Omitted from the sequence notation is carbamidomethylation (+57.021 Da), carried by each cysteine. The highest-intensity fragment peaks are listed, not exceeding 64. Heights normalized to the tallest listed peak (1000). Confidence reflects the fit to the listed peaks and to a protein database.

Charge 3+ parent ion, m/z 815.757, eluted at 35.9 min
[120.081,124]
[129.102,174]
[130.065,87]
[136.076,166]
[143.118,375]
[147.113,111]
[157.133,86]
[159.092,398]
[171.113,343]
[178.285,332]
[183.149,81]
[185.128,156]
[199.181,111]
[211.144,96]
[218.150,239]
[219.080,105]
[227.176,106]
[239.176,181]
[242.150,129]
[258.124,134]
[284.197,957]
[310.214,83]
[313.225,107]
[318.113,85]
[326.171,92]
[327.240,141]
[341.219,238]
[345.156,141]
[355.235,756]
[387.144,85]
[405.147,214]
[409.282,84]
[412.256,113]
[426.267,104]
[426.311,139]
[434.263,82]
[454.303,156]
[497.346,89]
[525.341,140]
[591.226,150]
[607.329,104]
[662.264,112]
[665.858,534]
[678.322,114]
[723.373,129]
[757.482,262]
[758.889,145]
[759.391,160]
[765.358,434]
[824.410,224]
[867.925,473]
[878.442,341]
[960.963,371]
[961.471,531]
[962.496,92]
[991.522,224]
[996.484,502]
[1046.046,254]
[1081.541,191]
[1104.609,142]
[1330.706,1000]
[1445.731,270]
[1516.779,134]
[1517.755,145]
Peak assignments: 129.102 = y1-H2O; 143.118 = a2; 147.113 = y1; 157.133 = int LA-CO; 159.092 = immonium W; 171.113 = b2; 185.128 = int LA; 199.181 = int IL-CO; 218.150 = y2; 219.080 = int SM; 227.176 = int IL; 242.150 = int AVA; 258.124 = int AW; 284.197 = b3; 318.113 = int MAD; 327.240 = a4; 345.156 = int AWS; 355.235 = b4; 405.147 = int SMAD; 426.311 = a5; 454.303 = b5; 497.346 = a6; 525.341 = b6; 665.858 = y12²⁺; 678.322 = y6; 723.373 = y13²⁺; 758.889 = y14²⁺; 759.391 = y14²⁺+i; 765.358 = y7; 824.410 = y15²⁺; 867.925 = y16²⁺; 878.442 = y8; 960.963 = y17²⁺; 961.471 = y17²⁺+i; 991.522 = y9; 996.484 = y18²⁺; 1081.541 = y20²⁺; 1104.609 = y10; 1330.706 = y12; 1445.731 = y13; 1516.779 = y14
Call: GILAVAWSMADPELLLSCGKDAK
Chance of being right: 99%
Modified residues: only the fixed ones
Chemical formula: C108H177N27O33S2
Monoisotopic mass: 2444.2444 Da
Backbone bonds with an ion: 17 of 22
Source protein: Protein transport protein Sec31A (Sec31a, Q3UPL0)
Organism: Mus musculus
Measured neutral mass: 2444.249 Da

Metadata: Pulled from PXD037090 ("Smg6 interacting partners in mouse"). Sample species: Mus musculus. Sample details: material: chromatoid body from testis; genotype: Smg6 germ-cell conditional knockout (Ngn3-Cre); extract: DDX4 immunoprecipitation (chromatoid body isolation). The digesting enzyme was trypsin. The mass spectrometer used was LTQ Orbitrap Elite, with HCD as the fragmentation method.